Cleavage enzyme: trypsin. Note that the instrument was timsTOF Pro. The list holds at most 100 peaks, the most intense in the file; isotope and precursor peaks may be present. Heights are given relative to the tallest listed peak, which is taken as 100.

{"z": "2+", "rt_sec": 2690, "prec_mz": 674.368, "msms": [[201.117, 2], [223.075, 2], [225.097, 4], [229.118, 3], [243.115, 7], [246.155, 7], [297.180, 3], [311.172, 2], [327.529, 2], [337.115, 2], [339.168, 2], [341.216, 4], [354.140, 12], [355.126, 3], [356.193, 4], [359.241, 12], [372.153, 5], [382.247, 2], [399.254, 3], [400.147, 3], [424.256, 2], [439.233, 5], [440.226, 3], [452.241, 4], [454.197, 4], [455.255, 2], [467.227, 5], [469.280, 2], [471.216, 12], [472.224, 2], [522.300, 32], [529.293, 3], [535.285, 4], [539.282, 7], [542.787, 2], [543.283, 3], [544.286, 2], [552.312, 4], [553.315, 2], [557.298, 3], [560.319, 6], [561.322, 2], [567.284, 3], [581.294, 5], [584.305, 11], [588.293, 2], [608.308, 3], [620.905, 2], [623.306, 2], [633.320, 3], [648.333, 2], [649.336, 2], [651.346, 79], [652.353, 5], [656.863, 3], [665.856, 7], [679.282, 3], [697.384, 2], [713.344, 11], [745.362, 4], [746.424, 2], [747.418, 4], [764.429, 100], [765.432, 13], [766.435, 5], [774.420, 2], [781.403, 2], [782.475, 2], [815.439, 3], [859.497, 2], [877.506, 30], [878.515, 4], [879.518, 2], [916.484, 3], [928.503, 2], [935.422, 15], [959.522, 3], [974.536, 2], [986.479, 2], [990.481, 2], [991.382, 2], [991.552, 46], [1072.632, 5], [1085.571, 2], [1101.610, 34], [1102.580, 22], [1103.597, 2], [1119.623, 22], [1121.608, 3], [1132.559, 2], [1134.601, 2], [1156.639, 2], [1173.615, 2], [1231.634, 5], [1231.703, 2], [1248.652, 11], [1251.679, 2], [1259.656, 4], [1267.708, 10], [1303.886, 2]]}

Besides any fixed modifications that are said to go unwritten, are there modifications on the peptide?
Nope.

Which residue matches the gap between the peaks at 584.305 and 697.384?
Subtraction gives 113.079, which matches the residue mass of leucine or isoleucine (L/I) (113.084).

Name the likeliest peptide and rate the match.
- VEQNLLEYIAR, 99%

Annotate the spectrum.
229.118 = b2, 246.155 = y2, 339.168 = b3-H2O, 341.216 = int(NLL), 354.140 = int(EQN-H2O), 356.193 = int(QNL), 359.241 = y3, 372.153 = int(EQN), 454.197 = b4-NH3, 469.280 = int(QNLL), 471.216 = b4, 472.224 = b4 iso1, 522.300 = y4, 560.319 = y9 2+, 567.284 = b5-NH3, 584.305 = b5, 651.346 = y5, 652.353 = y5 iso1, 665.856 = precursor-NH3 2+, 697.384 = b6, 746.424 = y6-H2O, 747.418 = y6-NH3, 764.429 = y6, 765.432 = y6 iso1, 766.435 = y6 iso2, 859.497 = y7-H2O, 877.506 = y7, 878.515 = y7 iso1, 879.518 = y7 iso2, 974.536 = y8-NH3, 991.552 = y8, 1085.571 = b9-NH3, 1101.610 = y9-H2O, 1102.580 = b9, 1119.623 = y9, 1173.615 = b10, 1231.634 = y10-NH3, 1248.652 = y10

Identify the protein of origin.
MoxR-like ATPase (SAMN05444388_10633, A0A1M7C4N3), residues 243 to 253; it is shared, with other genes numbering 1.